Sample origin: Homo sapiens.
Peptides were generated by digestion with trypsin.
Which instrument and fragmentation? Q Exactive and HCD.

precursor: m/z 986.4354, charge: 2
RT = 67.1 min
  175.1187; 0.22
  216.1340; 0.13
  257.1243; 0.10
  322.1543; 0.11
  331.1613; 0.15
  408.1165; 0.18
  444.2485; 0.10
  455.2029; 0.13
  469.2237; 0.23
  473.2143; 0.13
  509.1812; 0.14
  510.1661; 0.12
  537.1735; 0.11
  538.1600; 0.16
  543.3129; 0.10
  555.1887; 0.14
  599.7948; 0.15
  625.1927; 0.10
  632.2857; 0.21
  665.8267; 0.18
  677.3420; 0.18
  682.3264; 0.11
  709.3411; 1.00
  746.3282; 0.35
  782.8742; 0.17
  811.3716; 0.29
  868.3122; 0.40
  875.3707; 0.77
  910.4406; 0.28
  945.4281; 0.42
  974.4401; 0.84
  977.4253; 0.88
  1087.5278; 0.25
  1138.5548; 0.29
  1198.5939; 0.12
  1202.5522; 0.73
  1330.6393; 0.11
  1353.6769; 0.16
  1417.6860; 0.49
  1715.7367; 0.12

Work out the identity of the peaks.
175.12 y1 +R, 322.15 y2 +M(ox), 469.22 y3 +F, 632.29 y4 +Y, 746.33 y5 +N, 875.37 y6 +E, 974.44 y7 +V, 1087.53 y8 +I, 1202.55 y9 +D, 1330.64 y10 +K, 665.83 y10^2, 1417.69 y11 +S, 709.34 y11^2, 782.87 y12^2 +F, 1715.74 y13 +C(triox), 257.12 b2 +QQ, 408.12 b3 +C(triox), 555.19 b4 +F, 682.33 y5-64, 811.37 y6-64, 910.44 y7-64, 1138.55 y9-64, 1353.68 y11-64, 677.34 y11-64^2, 537.17 b4-18, 538.16 b4-17, 625.19 b5-17, 868.31 b7-17, 977.43 precursor-18^2, 216.13 int SK, 331.16 int SKD, 444.25 int SKDI

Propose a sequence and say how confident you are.
QQC(triox)FSKDIVENYFM(ox)R, high, 90%